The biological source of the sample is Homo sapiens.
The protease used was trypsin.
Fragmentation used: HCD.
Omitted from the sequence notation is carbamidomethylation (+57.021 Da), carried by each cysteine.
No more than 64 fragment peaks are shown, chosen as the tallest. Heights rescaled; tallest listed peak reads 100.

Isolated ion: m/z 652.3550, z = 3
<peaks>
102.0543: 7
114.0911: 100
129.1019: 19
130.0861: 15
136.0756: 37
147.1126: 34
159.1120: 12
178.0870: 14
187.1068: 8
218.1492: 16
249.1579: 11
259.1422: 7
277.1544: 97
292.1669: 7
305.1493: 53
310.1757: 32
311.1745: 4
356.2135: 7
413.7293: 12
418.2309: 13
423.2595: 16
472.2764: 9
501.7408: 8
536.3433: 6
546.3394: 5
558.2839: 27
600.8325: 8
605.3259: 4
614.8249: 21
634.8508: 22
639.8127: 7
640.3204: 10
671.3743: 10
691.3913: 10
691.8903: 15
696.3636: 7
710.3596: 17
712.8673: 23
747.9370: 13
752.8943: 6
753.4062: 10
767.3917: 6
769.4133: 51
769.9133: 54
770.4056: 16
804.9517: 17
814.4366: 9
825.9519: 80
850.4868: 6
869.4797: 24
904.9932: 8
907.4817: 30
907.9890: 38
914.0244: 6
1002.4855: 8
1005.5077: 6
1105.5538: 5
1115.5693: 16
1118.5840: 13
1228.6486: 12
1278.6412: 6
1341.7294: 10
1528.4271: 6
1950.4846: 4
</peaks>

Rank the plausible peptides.
(ac)-VYLLYRPGHYDILYK - 0.99

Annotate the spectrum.
y1 +K (147.11), y2 +Y (310.18), y3 +L (423.26), y4 +I (536.34), y6 +YD (814.44), y9 +PGH (1105.55), y11^2+ +YR (712.87), y12^2+ +L (769.41), y13^2+ +L (825.95), y14^2+ +Y (907.48), y14^3+ (605.33), b2 +(ac)-VY (305.15), b3 +L (418.23), b6 +LYR (850.49), b11^2+ (710.36), y1-18 (129.10), y1-17 (130.09), y2-18 (292.17), a1 (114.09), a2 (277.15), int LLYR (546.34), Y immonium (136.08), y12^2+ M+1 (769.91), y14^2+ M+1 (907.99)